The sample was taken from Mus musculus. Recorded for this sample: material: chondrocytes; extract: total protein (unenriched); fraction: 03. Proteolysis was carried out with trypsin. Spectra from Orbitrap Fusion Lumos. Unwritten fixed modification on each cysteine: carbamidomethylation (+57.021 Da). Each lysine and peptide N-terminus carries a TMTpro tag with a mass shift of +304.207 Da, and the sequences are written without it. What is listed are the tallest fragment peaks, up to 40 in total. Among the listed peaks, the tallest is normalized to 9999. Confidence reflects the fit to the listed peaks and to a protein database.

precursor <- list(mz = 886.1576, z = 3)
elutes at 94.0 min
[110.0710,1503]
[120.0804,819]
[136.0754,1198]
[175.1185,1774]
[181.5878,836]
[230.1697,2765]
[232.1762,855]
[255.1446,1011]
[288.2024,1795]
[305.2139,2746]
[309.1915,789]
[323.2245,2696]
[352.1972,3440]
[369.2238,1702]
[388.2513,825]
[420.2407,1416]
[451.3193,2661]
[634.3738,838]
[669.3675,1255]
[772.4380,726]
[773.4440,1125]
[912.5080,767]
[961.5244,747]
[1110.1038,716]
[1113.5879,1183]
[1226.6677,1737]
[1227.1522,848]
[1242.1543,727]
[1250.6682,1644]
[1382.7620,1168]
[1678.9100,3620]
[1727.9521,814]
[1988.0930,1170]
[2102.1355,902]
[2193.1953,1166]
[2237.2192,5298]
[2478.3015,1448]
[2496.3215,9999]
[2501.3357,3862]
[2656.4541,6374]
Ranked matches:
1. DTLTSRPAQGVITTLENVSPPR	high
Modifications: only the fixed ones
Molecular formula: C108[13C]7H195N31[15N]2O38
Calculated mass: 2655.4516 Da
Bonds covered: 11 of 21
Precursor neutral mass: 2655.451 Da
Peak annotations: y1 = 175.1185 | y3 = 369.2238 | y6 = 669.3675 | y10 = 1113.5879 | y11 = 1226.6677 | y13 = 1382.7620 | y16 = 1678.9100 | y18(2+) = 961.5244 | y21 = 2237.2192 | b1 = 420.2407 | b3 = 634.3738 | b12(2+) = 772.4380 | b16 = 1988.0930 | b17 = 2102.1355 | y2-NH3 = 255.1446 | y3-NH3 = 352.1972 | y21-H2O(2+) = 1110.1038 | b14-H2O = 1727.9521 | prec = 2656.4541 | cleaved tag = 305.2139